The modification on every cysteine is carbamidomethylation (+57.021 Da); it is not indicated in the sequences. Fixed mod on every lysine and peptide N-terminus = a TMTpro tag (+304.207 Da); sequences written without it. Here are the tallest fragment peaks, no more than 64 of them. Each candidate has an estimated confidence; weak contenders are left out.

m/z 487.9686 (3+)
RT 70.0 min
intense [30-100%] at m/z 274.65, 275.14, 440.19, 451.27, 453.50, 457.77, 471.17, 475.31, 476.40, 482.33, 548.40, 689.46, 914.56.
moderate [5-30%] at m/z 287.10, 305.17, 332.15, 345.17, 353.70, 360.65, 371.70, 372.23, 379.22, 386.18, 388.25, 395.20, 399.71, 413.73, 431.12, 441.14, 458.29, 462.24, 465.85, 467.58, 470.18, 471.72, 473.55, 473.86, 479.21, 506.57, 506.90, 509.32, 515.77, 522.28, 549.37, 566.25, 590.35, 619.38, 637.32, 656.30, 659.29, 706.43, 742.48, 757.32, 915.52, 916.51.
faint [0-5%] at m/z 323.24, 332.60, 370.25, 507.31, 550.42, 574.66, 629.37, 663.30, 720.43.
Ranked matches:
1. GIPGLGDPK [99%]
Modifications: only the fixed ones
Theoretical neutral mass: 1460.8848 Da
Precursor mass error: -0.6 ppm
Explained intensity: 38%
Bond coverage: 6 of 8
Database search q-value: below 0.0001
Source protein: Putative secreted protein (KY5_2989, A0A291Q938)
Protein's organism: Streptomyces formicae
Precursor neutral mass: 1460.884 Da
Order not fixed by the main ion series: G1-I2, P3-G4
Annotated peaks: 274.65: y2^2; 360.65: y4^2; 371.70: b5^2; 451.27: y1; 457.77: b7^2; 475.31: b2; 482.33: precursor-18^3; 506.57: b8^2; 548.40: y2; 549.37: y2+i; 629.37: b4; 663.30: y3; 720.43: y4; 742.48: b5; 914.56: b7

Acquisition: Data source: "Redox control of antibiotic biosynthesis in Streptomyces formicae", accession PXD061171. This one is from Streptomyces formicae. Recorded for this sample: material: whole-cell biomass; medium: SFM agar; time: 5 days growth. Enzyme: trypsin. Which instrument and fragmentation? Orbitrap Eclipse and CID. Fragments were measured at unit resolution, so match them within 0.5 m/z.